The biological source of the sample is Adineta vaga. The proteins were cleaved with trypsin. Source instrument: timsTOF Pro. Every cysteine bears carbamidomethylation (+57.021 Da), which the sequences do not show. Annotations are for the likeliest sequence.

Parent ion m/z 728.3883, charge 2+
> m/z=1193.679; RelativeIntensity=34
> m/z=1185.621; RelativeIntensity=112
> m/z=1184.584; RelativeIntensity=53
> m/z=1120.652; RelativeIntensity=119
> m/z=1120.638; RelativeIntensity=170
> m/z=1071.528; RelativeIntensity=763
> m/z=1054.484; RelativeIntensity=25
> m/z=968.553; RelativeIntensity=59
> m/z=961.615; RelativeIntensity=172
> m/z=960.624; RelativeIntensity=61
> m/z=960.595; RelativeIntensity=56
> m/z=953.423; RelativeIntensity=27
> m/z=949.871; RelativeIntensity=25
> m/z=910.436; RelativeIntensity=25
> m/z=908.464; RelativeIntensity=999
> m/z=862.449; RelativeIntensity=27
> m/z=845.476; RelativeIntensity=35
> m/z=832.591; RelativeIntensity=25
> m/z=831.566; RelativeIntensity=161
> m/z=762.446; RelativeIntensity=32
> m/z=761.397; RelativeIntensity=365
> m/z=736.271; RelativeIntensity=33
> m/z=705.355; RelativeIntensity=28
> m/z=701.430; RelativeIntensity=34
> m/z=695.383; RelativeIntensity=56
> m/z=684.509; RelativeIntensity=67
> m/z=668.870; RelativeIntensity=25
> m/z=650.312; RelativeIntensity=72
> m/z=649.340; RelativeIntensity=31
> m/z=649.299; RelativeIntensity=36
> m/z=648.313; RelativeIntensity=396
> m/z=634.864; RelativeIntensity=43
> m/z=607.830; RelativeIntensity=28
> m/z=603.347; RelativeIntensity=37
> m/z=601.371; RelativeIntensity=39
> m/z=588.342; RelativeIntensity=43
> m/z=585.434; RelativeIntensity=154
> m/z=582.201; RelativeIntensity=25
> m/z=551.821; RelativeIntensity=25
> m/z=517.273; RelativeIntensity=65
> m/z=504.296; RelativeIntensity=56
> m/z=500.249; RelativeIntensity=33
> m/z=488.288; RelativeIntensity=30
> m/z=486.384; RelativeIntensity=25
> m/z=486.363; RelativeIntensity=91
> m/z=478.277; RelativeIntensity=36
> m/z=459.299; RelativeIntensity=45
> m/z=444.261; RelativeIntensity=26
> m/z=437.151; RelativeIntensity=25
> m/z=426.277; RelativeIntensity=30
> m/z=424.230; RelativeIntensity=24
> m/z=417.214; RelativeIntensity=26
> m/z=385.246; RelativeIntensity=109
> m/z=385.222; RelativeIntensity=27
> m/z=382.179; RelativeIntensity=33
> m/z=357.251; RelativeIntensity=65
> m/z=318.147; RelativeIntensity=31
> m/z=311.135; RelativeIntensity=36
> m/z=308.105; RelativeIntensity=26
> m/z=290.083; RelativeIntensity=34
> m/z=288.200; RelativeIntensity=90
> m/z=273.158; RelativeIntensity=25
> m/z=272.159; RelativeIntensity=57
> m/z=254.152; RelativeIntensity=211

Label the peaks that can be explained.
288.200 y(2)+ +LR, 517.273 y(4)+ +ND, 648.313 y(5)+ +M, 761.397 y(6)+ +I, 908.464 y(7)+ +F, 1071.528 y(8)+ +Y, 649.340 y(10)++ +LL, 272.159 b(3)+ +ASL, 385.246 b(4)+ +L, 695.383 b(6)+ +YF, 385.222 y(3)-H2O+, 500.249 y(4)-NH3+, 1054.484 y(8)-NH3+, 254.152 b(3)-H2O+, 357.251 a(4)+

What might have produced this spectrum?
ASLLYFIMNDLR
P(correct): 0.99
Runners-up: none close

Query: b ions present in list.
b3, b4 and b6.